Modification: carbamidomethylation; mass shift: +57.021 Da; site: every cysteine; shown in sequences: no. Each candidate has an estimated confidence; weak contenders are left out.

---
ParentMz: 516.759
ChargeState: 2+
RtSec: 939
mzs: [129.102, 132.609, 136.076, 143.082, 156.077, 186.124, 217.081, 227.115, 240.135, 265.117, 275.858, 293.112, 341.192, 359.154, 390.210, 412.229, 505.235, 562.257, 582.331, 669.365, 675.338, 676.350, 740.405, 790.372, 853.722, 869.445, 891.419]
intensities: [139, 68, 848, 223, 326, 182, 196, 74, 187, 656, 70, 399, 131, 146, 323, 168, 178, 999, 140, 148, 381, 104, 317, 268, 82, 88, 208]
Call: YEASGIAKHG
Match probability: 99%
Modified residues: none
Chemical formula: C45H69N13O15
Share of listed intensity explained: 41%
Backbone bonds with an ion: 6 of 9
Fragment annotation:
136.076	Imm-Y
265.117	a2
293.112	b2
341.192	y3
412.229	y4
582.331	y6
669.365	y7
740.405	y8
869.445	y9

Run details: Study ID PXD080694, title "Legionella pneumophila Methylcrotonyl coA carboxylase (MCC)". Species listed for the study: Legionella pneumophila subsp. pneumophila and Legionella pneumophila subsp. pneumophila str. Philadelphia 1. Experimental condition: strain: Philadelphia 1 (ATCC 33152); extract: StrepXT affinity purification, SDS-PAGE gel band. The proteins were cleaved with trypsin. The instrument in this experiment was Orbitrap Exploris 240.